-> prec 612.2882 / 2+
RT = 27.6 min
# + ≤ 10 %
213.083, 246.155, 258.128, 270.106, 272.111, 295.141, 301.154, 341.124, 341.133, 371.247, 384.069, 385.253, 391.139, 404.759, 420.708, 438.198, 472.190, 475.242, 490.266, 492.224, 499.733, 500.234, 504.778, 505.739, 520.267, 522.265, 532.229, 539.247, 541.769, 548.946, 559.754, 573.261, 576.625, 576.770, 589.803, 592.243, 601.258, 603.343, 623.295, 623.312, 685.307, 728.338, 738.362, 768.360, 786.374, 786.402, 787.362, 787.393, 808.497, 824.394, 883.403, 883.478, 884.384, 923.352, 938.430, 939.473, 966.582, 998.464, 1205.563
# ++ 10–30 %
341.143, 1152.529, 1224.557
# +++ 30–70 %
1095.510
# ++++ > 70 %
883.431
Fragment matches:
ion	m/z
y2 +AR	246.155
y4 +FE	522.265
y5 +T	623.312
y6 +Y	786.374
y7 +P	883.431
y8 +D	998.464
y8^2	499.733
y9 +P	1095.510
y10 +G	1152.529
y10^2	576.770
b4	341.143
b5 +P	438.198
b6 +Y	601.258
y6-H2O	768.360
y9-H2O^2	539.247
int(GPD)	270.106
y8^2 isotope	500.234
Proposed peptide: AGPDPYTFEAR (confidence 99%)
Modified residues: none; Formula: C55H78N14O18; Calculated monoisotopic mass: 1222.5619 Da; Error: -0.0 ppm; Bonds covered: 8 of 10; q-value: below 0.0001; Observed mass: 1222.562 Da; Order not fixed by the main ion series: F8-E9, A10-R11

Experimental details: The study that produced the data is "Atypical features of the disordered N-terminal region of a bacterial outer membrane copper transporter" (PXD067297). In terms of species, the sample is from Caulobacter vibrioides NA1000. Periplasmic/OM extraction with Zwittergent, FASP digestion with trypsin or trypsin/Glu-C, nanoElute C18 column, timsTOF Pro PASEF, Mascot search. The sample: strain: NA1000; medium: PYE. Proteins were subjected to digestion with trypsin. Instrument for these spectra: timsTOF Pro.